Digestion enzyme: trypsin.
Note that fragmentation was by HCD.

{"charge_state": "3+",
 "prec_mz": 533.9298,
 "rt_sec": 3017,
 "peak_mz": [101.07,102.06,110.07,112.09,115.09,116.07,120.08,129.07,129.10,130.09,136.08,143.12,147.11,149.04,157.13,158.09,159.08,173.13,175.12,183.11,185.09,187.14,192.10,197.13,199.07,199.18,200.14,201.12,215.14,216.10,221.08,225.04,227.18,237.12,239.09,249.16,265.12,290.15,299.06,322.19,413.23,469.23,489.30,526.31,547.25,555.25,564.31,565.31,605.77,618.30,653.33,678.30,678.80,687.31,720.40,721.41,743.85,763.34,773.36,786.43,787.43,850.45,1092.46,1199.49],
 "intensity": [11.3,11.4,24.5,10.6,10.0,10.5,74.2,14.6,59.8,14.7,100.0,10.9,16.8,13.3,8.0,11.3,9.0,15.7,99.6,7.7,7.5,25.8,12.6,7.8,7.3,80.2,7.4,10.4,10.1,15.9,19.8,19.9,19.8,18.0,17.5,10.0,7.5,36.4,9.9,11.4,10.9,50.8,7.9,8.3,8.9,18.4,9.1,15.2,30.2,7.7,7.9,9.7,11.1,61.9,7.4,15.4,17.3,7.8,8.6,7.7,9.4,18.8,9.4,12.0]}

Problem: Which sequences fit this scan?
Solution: LLYTGDFSRQEDR - confident

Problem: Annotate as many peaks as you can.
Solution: {"Q immonium": 101.07, "E immonium": 102.06, "R-NH3 immonium": 112.09, "F immonium": 120.08, "Y immonium": 136.08, "y1-NH3": 158.09, "int. TG": 159.08, "y1": 175.12, "a2": 199.18, "b2": 227.18, "y4-H2O++": 265.12, "y2": 290.15, "y7++": 469.23, "y4": 547.25, "y9++": 555.25, "y10++": 605.77, "y11-H2O++": 678.30, "y11-H2O++ iso1": 678.80, "y11++": 687.31, "y12++": 743.85, "y6-NH3": 773.36, "y9-NH3": 1092.46}

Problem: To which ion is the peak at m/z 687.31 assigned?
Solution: m/z 687.31 is y11++: the last 11 residues (YTGDFSRQEDR), charge 2+.

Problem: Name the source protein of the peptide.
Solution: Cleavage and polyadenylation specificity factor subunit 3 (CPSF3, Q9UKF6), residues 174 to 186.

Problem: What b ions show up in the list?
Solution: b2.

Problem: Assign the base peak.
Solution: The ion Y immonium accounts for m/z 136.08: the immonium ion of tyrosine.